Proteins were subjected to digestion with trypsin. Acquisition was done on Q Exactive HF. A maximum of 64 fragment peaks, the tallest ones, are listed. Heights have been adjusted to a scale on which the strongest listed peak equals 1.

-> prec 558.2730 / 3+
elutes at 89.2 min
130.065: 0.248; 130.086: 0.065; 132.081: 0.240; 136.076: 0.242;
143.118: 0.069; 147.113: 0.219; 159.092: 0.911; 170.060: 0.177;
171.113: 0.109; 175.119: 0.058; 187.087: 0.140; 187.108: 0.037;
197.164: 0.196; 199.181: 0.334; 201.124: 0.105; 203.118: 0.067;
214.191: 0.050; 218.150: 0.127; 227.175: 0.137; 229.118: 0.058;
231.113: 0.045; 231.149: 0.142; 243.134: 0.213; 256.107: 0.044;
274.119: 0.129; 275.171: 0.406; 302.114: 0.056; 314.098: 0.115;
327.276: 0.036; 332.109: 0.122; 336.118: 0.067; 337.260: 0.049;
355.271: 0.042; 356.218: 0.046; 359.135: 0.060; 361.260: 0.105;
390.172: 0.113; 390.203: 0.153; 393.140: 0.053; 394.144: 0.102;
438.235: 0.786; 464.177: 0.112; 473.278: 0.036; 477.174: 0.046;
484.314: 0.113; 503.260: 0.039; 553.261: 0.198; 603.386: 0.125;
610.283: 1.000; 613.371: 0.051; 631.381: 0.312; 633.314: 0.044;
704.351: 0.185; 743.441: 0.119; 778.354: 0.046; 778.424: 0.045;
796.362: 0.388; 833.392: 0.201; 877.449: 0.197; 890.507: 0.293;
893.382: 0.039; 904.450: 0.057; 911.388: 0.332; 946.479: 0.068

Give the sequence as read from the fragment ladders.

Precursor m/z = 558.2730, charge = 3+, neutral mass = 1671.797 Da.

Stepping through the y ions from the C-terminus, beginning from water plus a proton (19.018):
y1 147.113: +128.095 = K
y2 218.150: +71.037 = A
y3 275.171: +57.021 = G
y4 438.235: +163.064 = Y
y5 553.261: +115.026 = D
y6 610.283: +57.022 = G
y7 796.362: +186.079 = W
y8 911.388: +115.026 = D
Mass difference, last y ion to MH+: 761.42 = an open gap

The b series is read from the N-terminus and starts from a proton (1.007):
b? 355.271: +354.264 = an open gap
b? 484.314: +129.043 = E
b? 631.381: +147.067 = F
b? 877.449: +246.068 = a gap that fits D + M (order open)

Across the two ladders, b 631.381 to the complement of y 911.388: 131.04 = M

Result: [gap 354.264]EFMDWGDYGAK, incomplete where a mass is shown.

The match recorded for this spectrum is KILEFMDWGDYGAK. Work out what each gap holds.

- KIL: calculated 354.263, observed 354.264
Total: 1671.797 Da calculated, 1671.797 Da from the precursor.

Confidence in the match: 0.99
Annotated peaks:
130.086 y1-NH3
136.076 immonium Y
147.113 y1
159.092 immonium W
199.181 internal IL-CO
201.124 y2-NH3
214.191 a2
218.150 y2
227.175 internal IL
243.134 internal LE
274.119 internal DW-CO
275.171 y3
302.114 internal DW
327.276 a3
336.118 internal GDY
337.260 b3-H2O
355.271 b3
356.218 internal ILE
359.135 internal DWG
390.172 y7-NH3++
390.203 internal LEF
393.140 internal GDYG
394.144 internal FMD
438.235 y4
484.314 b4
553.261 y5
603.386 a5
610.283 y6
613.371 b5-H2O
631.381 b5
778.354 y7-H2O
796.362 y7
877.449 b7
893.382 y8-H2O
911.388 y8